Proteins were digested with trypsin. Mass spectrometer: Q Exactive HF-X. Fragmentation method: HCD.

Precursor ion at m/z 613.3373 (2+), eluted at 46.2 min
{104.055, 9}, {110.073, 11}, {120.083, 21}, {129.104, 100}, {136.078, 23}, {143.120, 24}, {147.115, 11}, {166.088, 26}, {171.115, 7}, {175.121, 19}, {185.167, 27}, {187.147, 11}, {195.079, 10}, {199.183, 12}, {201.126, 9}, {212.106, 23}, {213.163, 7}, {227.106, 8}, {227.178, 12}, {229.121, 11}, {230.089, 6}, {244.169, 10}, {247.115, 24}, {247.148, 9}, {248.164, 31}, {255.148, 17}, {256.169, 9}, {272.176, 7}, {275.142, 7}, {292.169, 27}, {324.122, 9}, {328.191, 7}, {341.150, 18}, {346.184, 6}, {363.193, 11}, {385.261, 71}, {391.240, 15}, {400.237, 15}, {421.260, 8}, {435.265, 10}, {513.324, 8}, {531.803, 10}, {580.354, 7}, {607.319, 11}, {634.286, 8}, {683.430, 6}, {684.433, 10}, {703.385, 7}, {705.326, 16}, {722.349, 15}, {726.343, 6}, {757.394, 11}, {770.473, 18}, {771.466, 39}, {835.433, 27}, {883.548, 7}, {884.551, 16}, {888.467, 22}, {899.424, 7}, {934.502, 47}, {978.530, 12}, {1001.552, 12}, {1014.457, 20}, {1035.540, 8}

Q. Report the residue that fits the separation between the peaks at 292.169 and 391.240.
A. Difference 99.071, in line with valine (V) (residue mass 99.068).

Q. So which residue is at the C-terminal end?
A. That is lysine (K).

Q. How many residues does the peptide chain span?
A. Residue count: 10.

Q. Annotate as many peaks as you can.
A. 147.115 y1 +K, 248.164 y2 +T, 363.193 y3 +D, 607.319 y5 +MI, 722.349 y6 +D, 835.433 y7 +L, 934.502 y8 +V, 531.803 y9^2+ +K, 292.169 b2 +YK, 391.240 b3 +V, 129.104 y1-18, 705.326 y6-17, 275.142 b2-17, 328.191 VLD internal, 104.055 immonium M, 136.078 immonium Y

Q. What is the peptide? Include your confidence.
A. YKVLDMIDTK
Match probability: 99%

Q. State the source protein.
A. Deoxyadenosine kinase / Deoxyguanosine kinase (C122C_1505, A0A9Q3SWU2, Leuconostoc gasicomitatum), residues 198 to 207.

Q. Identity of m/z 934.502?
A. m/z 934.502 is labelled y8, which refers to the last 8 residues (VLDMIDTK), charge 1+.

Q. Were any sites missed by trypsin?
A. 1: after K2.